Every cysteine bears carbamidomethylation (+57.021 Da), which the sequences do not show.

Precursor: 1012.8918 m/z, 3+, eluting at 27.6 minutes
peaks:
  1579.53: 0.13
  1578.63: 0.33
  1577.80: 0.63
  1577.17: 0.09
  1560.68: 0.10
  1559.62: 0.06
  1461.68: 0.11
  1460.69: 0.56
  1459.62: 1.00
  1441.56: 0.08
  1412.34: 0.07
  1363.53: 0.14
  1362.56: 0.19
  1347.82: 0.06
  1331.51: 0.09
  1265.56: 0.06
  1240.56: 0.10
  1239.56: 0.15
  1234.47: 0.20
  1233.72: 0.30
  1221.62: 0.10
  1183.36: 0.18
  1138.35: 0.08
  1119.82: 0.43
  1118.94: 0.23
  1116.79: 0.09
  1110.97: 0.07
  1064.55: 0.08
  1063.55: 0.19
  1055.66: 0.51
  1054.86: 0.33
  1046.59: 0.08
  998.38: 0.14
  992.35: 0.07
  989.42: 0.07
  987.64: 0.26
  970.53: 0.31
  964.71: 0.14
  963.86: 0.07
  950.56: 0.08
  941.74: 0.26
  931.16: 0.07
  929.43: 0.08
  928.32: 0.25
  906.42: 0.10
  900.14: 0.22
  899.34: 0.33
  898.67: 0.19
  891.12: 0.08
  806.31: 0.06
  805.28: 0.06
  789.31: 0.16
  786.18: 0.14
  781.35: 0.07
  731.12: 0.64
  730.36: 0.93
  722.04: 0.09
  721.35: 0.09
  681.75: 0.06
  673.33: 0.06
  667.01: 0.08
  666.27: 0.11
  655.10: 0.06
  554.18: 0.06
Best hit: TIENLTKKPITPLQPPSDEEAFRGQVK
Probability: 90%
PTMs: none; Formula: C135H222N36O43; Monoisotopic mass: 3035.6291 Da; Precursor error: +8.0 ppm; Share of listed intensity explained: 61%; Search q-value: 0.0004; Protein match: DEAD-box ATP-dependent RNA helicase CshA (cshA, A0A2T5IF61); Residues: 353-379; Protein's organism: Trichococcus patagoniensis
Annotation: 554.18 -> b5-17, 681.75 -> y12^2, 721.35 -> y13-18^2, 730.36 -> y13^2, 789.31 -> b14^2 or y21^3, 805.28 -> y7, 898.67 -> y24^3, 899.34 -> y16^2, 928.32 -> b8, 929.43 -> b8 M+1, 941.74 -> y25^3, 987.64 -> b18^2, 1054.86 -> y19^2, 1063.55 -> y9, 1064.55 -> y9 M+1, 1116.79 -> b20^2, 1118.94 -> y20^2, 1183.36 -> y21^2, 1221.62 -> b11-18, 1233.72 -> y22^2, 1239.56 -> b11, 1240.56 -> b11 M+1, 1265.56 -> y11, 1362.56 -> y12, 1363.53 -> y12 M+1, 1441.56 -> y13-18, 1459.62 -> y13, 1460.69 -> y13 M+1, 1577.80 -> b14, 1578.63 -> b14 M+1

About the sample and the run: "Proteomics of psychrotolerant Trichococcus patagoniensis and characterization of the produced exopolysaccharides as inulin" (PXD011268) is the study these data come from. The sample was taken from Trichococcus patagoniensis. Sample conditions: strain: DSM 18806T; material: cells; treatment: growth at 0 °C; extract: French press lysate, in-gel tryptic digest; fraction: gel slice b. Enzyme: trypsin. Acquisition: CID on LTQ Orbitrap. Fragment tolerance: 0.5 m/z.